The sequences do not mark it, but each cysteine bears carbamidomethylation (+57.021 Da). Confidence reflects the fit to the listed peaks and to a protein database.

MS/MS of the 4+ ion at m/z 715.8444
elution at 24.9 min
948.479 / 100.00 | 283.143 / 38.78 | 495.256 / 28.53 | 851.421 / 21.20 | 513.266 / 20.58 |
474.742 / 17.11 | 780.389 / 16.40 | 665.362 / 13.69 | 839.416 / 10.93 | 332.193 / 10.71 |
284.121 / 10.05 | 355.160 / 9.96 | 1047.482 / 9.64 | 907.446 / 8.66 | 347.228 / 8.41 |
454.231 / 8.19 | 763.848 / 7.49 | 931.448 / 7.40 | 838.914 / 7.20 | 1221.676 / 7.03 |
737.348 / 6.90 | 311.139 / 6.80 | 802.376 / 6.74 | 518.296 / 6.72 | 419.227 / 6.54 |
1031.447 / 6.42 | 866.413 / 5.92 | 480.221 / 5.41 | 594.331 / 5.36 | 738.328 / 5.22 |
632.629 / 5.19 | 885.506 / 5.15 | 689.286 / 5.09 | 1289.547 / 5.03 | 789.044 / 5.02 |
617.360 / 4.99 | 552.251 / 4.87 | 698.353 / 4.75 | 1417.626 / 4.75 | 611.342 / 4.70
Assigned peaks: y3 +GQK = 332.19, y4 +Y = 495.26, y5 +V = 594.33, y6 +A = 665.36, y7 +D = 780.39, y8 +A = 851.42, y9 +P = 948.48, y9(2+) = 474.74, y17(2+) = 838.91, y18(2+) +H = 907.45, y23(3+) = 789.04, b2 +FY = 311.14, b9 = 1047.48, b14(2+) = 763.85, y9-NH3 = 931.45, a2 = 283.14, internal-PADA = 355.16, internal-PADAV = 454.23, y17(2+) 13C = 839.42
Top candidate: FYGKN(+0.98)SSYVHGGLDSNGKPADAVYGQK [80%]
Neutral mass: 2859.348 Da

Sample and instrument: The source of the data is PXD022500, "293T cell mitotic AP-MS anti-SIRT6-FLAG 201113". Material from Homo sapiens was analysed. Sample details: strain: HEK293T; material: cells; treatment: paclitaxel (mitotic arrest); time: mitosis; medium: DMEM with 10% fetal bovine serum; extract: anti-FLAG immunoprecipitation, in-gel digest. Digestion protease: trypsin. Tandem mass spectra were obtained on Q Exactive HF by means of HCD fragmentation.